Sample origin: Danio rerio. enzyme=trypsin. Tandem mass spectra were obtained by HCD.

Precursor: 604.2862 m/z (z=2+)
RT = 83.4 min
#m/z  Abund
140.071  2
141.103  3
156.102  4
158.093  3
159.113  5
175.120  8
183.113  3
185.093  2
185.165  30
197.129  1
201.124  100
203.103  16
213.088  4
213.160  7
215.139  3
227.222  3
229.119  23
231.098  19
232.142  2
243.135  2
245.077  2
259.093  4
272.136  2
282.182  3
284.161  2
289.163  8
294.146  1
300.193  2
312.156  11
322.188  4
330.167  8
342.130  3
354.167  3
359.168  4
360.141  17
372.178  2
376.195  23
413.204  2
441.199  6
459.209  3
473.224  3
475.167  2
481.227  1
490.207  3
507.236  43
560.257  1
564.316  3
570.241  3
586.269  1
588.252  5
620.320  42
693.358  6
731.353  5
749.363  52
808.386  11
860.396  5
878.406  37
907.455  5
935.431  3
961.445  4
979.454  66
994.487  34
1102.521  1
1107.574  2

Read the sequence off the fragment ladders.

The neutral mass is 1206.558 Da for the 2+ precursor at m/z 604.2862.

y ladder (C-terminus first), start = water + proton (19.018):
y1 175.120: +156.102 = R
y2 232.142: +57.022 = G
y3 289.163: +57.021 = G
y4 376.195: +87.032 = S
y5 507.236: +131.041 = M
y6 620.320: +113.084 = L/I
y7 749.363: +129.043 = E
y8 878.406: +129.043 = E
y9 979.454: +101.048 = T
MH+ minus the last y ion: 228.11 = maybe D + L/I, or E + V, or M + P; order not shown

b series from the N-terminal end, starting value H+ (1.007):
b2 229.119: +228.112 = maybe D + L/I, or E + V, or M + P; order not shown
b3 330.167: +101.048 = T
b4 459.209: +129.042 = E
b5 588.252: +129.043 = E

Result: [gap 228.112]TEELMSGGR, incomplete where a mass is shown. L is written for L/I.

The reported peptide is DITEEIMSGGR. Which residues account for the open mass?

DI weighs 228.111, for the gap of 228.112.
Peptide mass: 1206.555 Da (calculated).

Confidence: 99%
Fragment annotation:
y1-NH3	158.093
y1	175.120
IT-H2O internal	197.129
a2	201.124
TE-CO internal	203.103
TE-H2O internal	213.088
IT internal	215.139
b2	229.119
TE internal	231.098
y2	232.142
EI internal	243.135
EE internal	259.093
y3-NH3	272.136
y3	289.163
b3-H2O	312.156
b3	330.167
TEE-H2O internal	342.130
EEI-H2O internal	354.167
y4-NH3	359.168
TEE internal	360.141
EEI internal	372.178
y4	376.195
b4-H2O	441.199
b4	459.209
ITEE internal	473.224
y9-H2O 2+	481.227
y5-NH3	490.207
y5	507.236
a5	560.257
b5-H2O	570.241
b5	588.252
y6	620.320
y7-H2O	731.353
y7	749.363
y8-H2O	860.396
y8	878.406
y9-H2O	961.445
y9	979.454
Probably mixed in: VISVDELEFR, charge 2, m/z 603.82; its peaks: b2 213.160, b3 300.193, y2 322.188, y4 564.316, y5 693.358, y6 808.386, y7 907.455, y8 994.487, y9 1107.574